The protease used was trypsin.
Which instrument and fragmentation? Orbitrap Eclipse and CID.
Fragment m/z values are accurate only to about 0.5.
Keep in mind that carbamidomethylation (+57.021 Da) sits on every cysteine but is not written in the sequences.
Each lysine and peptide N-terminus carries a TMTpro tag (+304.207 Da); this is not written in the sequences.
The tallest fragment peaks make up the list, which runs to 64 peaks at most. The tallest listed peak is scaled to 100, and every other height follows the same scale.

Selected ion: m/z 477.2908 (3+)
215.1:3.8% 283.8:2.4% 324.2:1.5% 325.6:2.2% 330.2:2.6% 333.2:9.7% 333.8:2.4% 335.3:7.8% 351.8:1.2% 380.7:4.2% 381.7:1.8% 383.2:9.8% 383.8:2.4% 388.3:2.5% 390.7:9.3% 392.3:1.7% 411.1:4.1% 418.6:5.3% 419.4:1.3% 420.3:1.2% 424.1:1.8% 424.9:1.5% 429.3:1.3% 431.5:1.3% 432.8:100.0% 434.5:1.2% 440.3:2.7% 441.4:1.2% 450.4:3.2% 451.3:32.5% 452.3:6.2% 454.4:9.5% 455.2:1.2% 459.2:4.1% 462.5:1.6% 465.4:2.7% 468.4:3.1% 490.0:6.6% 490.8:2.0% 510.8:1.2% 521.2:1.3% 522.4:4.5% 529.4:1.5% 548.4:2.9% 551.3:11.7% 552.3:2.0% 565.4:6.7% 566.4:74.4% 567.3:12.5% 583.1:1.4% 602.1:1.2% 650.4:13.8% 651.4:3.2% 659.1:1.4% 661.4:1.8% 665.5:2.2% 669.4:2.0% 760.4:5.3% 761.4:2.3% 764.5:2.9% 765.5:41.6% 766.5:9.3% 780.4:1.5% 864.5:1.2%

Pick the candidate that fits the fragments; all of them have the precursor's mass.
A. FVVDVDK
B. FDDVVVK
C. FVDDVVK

Candidate A: FVVDVDK. Matched b and y ion counts: 13 for A, 5 for B and 8 for C.

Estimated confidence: 99%
Fragment annotation: {"283.8": "y(2)²⁺", "333.2": "y(3)²⁺", "383.2": "b(4)²⁺", "390.7": "y(4)²⁺", "432.8": "b(5)²⁺", "440.3": "y(5)²⁺", "451.3": "y(1)", "490.0": "y(6)²⁺", "548.4": "y(2)-H2O", "551.3": "b(2)", "552.3": "b(2) isotope", "566.4": "y(2)", "567.3": "y(2) isotope", "650.4": "b(3)", "651.4": "b(3) isotope", "665.5": "y(3)", "765.5": "b(4)", "766.5": "b(4) isotope"}